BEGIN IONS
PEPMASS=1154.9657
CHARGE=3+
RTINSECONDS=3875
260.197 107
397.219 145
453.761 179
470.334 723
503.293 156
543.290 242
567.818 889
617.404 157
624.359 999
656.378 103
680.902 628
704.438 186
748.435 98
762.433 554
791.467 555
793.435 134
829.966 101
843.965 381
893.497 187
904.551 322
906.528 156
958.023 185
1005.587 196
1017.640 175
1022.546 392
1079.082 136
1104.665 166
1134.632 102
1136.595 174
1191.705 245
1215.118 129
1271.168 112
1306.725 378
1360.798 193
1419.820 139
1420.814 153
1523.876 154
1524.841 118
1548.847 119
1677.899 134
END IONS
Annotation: 260.197 y2, 397.219 b7(2+), 453.761 b8(2+), 470.334 y4, 503.293 b9(2+), 543.290 b5, 567.818 b10(2+), 617.404 y5, 624.359 b11(2+), 656.378 b6, 680.902 b12(2+), 704.438 y6, 762.433 b13(2+), 791.467 y7, 793.435 b7, 843.965 b14(2+), 893.497 b15(2+), 904.551 y8, 906.528 b8, 958.023 b16(2+), 1005.587 b9, 1017.640 y9, 1022.546 b17(2+), 1079.082 b18(2+), 1104.665 y10, 1134.632 b10, 1136.595 b19(2+), 1191.705 y11, 1215.118 b21-NH3(2+), 1271.168 b22-H2O(2+), 1306.725 y12, 1360.798 b12, 1419.820 y13, 1420.814 y13 M+1, 1523.876 b13, 1548.847 y14, 1677.899 y15
Possible identities:
  LSRADIHLVELLYYVEELDSSLISSFPLLK - 99%
Modifications: none
Theoretical neutral mass: 3461.8698 Da
Matched intensity: 97%
Observed mass: 3461.875 Da
Stretches of unproven order: L1-D5, P27-L28, L29-K30

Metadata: The sample derives from Homo sapiens. Proteolysis: trypsin. Ions fragmented via HCD.